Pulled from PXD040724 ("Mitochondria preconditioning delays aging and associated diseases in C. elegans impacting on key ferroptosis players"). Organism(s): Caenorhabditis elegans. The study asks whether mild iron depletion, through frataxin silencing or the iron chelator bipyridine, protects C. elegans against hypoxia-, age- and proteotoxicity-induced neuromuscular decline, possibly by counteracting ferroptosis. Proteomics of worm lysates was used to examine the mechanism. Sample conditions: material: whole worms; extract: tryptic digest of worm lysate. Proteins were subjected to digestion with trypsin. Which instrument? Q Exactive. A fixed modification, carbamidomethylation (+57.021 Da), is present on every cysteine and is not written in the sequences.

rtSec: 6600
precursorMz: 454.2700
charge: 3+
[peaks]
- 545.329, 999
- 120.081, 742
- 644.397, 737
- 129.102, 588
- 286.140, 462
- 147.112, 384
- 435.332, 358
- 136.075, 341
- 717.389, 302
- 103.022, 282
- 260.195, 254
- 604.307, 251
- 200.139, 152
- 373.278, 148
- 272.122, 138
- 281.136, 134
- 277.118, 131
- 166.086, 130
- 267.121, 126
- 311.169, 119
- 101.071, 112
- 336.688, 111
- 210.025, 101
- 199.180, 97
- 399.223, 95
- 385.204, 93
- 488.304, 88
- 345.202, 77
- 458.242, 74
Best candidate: AKFEQIVGDLIK 90%
PTMs: none; Chemical formula: C63H105N15O18; Calculated monoisotopic mass: 1359.7762 Da
Labelled peaks:
immonium Q	101.071
immonium F	120.081
y1-H2O	129.102
y1	147.112
b2	200.139
y2	260.195
internal VGD	272.122
internal FE	277.118
internal GDL	286.140
y3	373.278
internal IVGD	385.204
internal GDLI	399.223
b4-H2O	458.242
y4	488.304
y5	545.329
b5	604.307
y6	644.397
b6	717.389